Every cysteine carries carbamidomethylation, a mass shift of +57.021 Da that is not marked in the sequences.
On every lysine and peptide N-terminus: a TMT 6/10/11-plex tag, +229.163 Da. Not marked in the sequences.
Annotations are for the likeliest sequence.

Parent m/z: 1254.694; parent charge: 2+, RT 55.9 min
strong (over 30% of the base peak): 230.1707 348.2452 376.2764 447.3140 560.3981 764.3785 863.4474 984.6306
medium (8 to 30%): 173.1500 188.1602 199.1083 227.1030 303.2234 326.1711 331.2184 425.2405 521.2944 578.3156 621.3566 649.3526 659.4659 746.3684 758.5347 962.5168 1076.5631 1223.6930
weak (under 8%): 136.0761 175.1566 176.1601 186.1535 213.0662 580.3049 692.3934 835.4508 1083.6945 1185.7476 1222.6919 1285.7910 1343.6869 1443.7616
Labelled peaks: y1 +K (376.2764); y2 +A (447.3140); y3 +L (560.3981); y4 +V (659.4659); y5 +V (758.5347); y7 +PE (984.6306); y8 +V (1083.6945); y10 +TT (1285.7910); b1 +T (331.2184); b2 +W[Trp->Kynurenin] (521.2944); b3 +G (578.3156); b4 +A (649.3526); b5 +D (764.3785); b6 +V (863.4474); b7 +V (962.5168); b8 +N (1076.5631); b5-18 (746.3684); a1 (303.2234); a4 (621.3566); a6 (835.4508); prec-64(2+) (1222.6919); PE-28 internal (199.1083); PE internal (227.1030); VPE internal (326.1711); VPEV internal (425.2405); intact tag (230.1707)
Candidate: TW[Trp->Kynurenin]GADVVNM[Oxidation]TTVPEVVLAK (90%)
Modifications: oxidation to kynurenine on W2 and oxidation on M9
Calculated monoisotopic mass: 2507.3711 Da
Bonds covered: 16 of 18
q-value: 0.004
Source protein: S-methyl-5'-thioadenosine phosphorylase (Mtap, Q9CQ65)
Position in protein: 188-206
Taxon: Mus musculus
Precursor neutral mass: 2507.373 Da
Order taken from the database: P13-E14

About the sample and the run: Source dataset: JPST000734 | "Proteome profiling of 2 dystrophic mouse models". Sample species: Mus musculus. Sample conditions: strain: C57BL/6 background; material: tibialis anterior muscle; health: mixed: healthy and Duchenne muscular dystrophy models; multiplexed genotypes: wild type, mdx, mdx52 (3 mice each); fraction: IEF fraction 37. The proteins had been digested by trypsin. MS instrument: Q Exactive | fragmentation: HCD.